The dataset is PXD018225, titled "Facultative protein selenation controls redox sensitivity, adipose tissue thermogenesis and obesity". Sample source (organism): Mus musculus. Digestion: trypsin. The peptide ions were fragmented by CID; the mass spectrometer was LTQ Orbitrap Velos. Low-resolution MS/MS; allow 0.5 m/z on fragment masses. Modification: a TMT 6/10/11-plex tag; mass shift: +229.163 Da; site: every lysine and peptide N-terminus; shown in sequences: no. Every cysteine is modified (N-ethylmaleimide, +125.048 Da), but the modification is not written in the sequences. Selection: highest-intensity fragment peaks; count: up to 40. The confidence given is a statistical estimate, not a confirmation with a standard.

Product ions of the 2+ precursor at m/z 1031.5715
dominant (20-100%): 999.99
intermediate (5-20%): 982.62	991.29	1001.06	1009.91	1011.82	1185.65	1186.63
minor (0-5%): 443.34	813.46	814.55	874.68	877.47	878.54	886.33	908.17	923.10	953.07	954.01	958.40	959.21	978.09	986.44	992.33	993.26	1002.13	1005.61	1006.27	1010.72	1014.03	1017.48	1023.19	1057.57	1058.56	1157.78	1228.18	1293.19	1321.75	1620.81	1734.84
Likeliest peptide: VNPTTSEVQPTM(ox)GVK
Est. probability: 90%
Formula: C83[13C]8H154N20[15N]2O29S
Intensity explained: 9%
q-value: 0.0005
Protein's organism: Mus musculus
Measured neutral mass: 2061.128 Da
Labelled peaks: 877.47 is y6, 1005.61 is y7, 443.34 is b2, 958.40 is b7, 1057.57 is b8, 1185.65 is b9, 1157.78 is a9